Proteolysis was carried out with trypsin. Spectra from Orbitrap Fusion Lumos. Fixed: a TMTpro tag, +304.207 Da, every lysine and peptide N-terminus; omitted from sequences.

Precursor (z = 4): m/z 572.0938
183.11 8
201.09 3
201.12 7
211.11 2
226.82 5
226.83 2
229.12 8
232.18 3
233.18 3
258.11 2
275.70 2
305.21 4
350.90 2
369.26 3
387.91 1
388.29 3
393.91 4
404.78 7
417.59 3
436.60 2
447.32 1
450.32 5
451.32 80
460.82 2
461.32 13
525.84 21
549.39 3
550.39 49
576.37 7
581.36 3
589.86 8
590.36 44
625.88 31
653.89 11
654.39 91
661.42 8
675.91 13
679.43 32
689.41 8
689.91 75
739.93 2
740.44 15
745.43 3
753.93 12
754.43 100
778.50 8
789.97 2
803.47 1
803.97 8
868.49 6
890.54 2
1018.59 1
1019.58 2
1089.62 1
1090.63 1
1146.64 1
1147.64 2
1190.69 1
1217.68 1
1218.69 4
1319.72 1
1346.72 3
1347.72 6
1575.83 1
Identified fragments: 451.32 (y1); 550.39 (y2); 275.70 (y2^2+); 679.43 (y3); 778.50 (y4); 369.26 (b1^2+); 404.78 (b2^2+); 461.32 (b3^2+); 525.84 (b4^2+); 590.36 (b5^2+); 625.88 (b6^2+); 654.39 (b7^2+); 689.91 (b8^2+); 754.43 (b9^2+); 803.97 (b10^2+); 868.49 (b11^2+); 661.42 (y3-H2O); 1346.72 (y10-H2O); 581.36 (b5-H2O^2+); 745.43 (b9-H2O^2+); 201.09 (int EA); 201.12 (int EV-CO); 211.11 (int EV-H2O); 229.12 (int EV); 258.11 (int EAG); 305.21 (whole tag)
Candidate: KALEEAGAEVEVK (99%)
Calculated mass: 2284.3460 Da
Mass error: +0.0 ppm
Backbone bonds with an ion: 12 of 12
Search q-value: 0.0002
Neutral mass: 2284.346 Da
Residues whose order the peaks leave open: none